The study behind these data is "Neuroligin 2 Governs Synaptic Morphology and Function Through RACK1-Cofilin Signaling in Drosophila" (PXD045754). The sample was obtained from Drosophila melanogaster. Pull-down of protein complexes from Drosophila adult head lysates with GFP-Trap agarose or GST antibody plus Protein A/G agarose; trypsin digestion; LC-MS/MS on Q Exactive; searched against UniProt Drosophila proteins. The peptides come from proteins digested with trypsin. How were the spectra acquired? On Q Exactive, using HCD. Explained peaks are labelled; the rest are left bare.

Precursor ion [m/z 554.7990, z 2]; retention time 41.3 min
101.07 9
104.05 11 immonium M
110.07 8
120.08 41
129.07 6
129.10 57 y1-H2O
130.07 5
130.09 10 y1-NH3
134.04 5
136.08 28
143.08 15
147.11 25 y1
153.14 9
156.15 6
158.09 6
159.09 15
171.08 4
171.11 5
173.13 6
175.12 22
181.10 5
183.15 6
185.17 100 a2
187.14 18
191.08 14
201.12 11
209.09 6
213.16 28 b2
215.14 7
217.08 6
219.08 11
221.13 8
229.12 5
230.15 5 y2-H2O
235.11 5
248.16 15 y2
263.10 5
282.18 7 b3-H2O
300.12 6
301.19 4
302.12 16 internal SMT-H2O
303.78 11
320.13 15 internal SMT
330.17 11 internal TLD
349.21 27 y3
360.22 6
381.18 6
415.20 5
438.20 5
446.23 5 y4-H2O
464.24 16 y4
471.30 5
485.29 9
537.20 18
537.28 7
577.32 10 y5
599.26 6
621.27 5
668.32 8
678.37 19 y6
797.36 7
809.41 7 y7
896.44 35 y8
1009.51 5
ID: VLSMTLDTTK
Estimated confidence: 0.99
Modified residues: none | Molecular formula: C47H85N11O17S | Calculated monoisotopic mass: 1107.5846 Da | Precursor error: -1.0 ppm | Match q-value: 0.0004 | Organism: Drosophila melanogaster